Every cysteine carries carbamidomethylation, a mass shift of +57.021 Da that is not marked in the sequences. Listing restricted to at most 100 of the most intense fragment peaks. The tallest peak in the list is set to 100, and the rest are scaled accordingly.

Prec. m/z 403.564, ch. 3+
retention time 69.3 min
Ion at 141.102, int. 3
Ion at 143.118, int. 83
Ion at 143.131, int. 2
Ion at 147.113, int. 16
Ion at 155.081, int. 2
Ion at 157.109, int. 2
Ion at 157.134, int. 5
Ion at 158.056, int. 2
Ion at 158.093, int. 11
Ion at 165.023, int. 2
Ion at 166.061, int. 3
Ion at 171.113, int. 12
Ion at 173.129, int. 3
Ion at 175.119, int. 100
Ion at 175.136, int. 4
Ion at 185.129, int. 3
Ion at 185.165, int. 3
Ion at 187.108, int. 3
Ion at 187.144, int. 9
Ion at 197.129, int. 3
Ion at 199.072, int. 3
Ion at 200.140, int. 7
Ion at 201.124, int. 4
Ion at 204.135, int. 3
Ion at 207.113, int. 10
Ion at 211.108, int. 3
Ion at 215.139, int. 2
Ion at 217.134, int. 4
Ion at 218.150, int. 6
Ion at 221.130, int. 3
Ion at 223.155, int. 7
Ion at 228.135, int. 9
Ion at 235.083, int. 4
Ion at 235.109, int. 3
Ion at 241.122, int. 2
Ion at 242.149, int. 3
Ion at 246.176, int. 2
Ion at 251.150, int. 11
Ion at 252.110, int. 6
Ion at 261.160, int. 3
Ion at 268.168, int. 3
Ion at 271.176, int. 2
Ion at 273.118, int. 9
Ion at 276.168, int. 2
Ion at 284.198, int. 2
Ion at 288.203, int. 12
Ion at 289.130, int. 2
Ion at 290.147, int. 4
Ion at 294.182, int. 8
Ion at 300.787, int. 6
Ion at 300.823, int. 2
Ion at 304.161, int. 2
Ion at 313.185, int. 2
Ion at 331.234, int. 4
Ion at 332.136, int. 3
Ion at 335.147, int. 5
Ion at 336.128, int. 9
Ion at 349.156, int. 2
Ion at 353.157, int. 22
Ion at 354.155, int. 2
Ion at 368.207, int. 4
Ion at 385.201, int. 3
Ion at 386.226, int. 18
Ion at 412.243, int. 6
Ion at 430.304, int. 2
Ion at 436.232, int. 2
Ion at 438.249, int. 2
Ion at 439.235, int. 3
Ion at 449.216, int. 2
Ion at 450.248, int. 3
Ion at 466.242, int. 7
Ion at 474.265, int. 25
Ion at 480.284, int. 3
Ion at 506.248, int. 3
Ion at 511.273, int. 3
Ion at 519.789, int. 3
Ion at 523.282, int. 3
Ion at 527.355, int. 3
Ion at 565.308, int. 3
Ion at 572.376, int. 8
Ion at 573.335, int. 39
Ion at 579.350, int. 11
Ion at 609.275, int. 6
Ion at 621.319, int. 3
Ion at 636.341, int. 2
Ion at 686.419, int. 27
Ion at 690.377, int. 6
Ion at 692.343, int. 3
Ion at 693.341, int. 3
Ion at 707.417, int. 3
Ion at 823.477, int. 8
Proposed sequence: GITNHLVAIDR (0.99)
Formula: C52H89N17O16
Calculated monoisotopic mass: 1207.6673 Da
Share of listed intensity explained: 61%
Species: Rattus norvegicus
Observed mass: 1207.670 Da
Order not fixed by the main ion series: G1-I2, T3-N4, A8-I9
Fragment annotation: 175.119 -> y1, 143.118 -> a2, 573.335 -> y5, 686.419 -> y6, 474.265 -> y4, 353.157 -> internal TNH, 171.113 -> b2, 158.093 -> y1-NH3, 251.150 -> internal HL, 187.144 -> internal IT-CO, 273.118 -> y2-NH3, 823.477 -> y7, 223.155 -> internal HL-CO, 466.242 -> internal ITNH, 412.243 -> y7++, 252.110 -> internal NH, 335.147 -> internal TNH-H2O, 157.134 -> internal AI-CO, 290.147 -> y2, 368.207 -> b7++, 519.789 -> y9++, 185.129 -> internal AI, 197.129 -> internal IT-H2O, 511.273 -> y9-NH3++, 284.198 -> internal LVA, 215.139 -> internal IT, 157.109 -> y1-H2O, 636.341 -> b6

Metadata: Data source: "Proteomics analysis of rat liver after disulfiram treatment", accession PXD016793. Sample origin: Rattus norvegicus. Recorded for this sample: strain: Sprague-Dawley; material: liver; treatment: disulfiram; dose: 100 mg/kg body weight; medium: standard diet; time: 12 weeks. Proteolysis: trypsin. Instrument = Q Exactive; fragmentation = HCD.